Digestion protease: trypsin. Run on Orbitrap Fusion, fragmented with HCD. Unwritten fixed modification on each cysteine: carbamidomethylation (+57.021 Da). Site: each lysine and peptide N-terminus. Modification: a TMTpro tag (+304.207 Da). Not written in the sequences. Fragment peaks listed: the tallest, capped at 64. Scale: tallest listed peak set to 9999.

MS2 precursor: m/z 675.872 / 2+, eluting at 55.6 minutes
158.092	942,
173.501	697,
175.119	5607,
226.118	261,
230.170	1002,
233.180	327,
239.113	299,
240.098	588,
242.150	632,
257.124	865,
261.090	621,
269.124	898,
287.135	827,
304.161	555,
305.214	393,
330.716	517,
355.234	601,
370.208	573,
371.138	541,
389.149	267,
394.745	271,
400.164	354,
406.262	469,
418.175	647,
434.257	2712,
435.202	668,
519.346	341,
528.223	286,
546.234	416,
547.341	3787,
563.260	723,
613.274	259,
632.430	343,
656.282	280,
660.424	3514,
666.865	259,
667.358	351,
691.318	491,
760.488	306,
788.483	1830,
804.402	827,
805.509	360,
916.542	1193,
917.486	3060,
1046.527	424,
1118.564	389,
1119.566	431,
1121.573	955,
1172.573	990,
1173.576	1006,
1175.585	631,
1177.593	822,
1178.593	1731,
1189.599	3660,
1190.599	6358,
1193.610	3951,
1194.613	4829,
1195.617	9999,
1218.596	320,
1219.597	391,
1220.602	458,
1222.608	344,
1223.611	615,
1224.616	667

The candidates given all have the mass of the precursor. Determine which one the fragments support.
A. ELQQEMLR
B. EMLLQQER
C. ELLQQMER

Choose C, ELLQQMER.

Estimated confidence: confident, 99%
Labelled peaks: 175.119 = y1, 547.341 = b2, 660.424 = b3, 917.486 = y7, 434.257 = b1, 788.483 = b4, 916.542 = b5, 158.092 = y1-17, 287.135 = y2-17, 804.402 = y6, 563.260 = y4, 435.202 = y3, 418.175 = y3-17, 355.234 = LLQ internal, 370.208 = LQQ internal, 304.161 = y2, 371.138 = QME-18 internal, 691.318 = y5, 406.262 = a1, 546.234 = y4-17, 305.214 = tag ion, 667.358 = precursor-17^2, 632.430 = a3, 519.346 = a2, 760.488 = a4, 389.149 = QME internal, 666.865 = precursor-18^2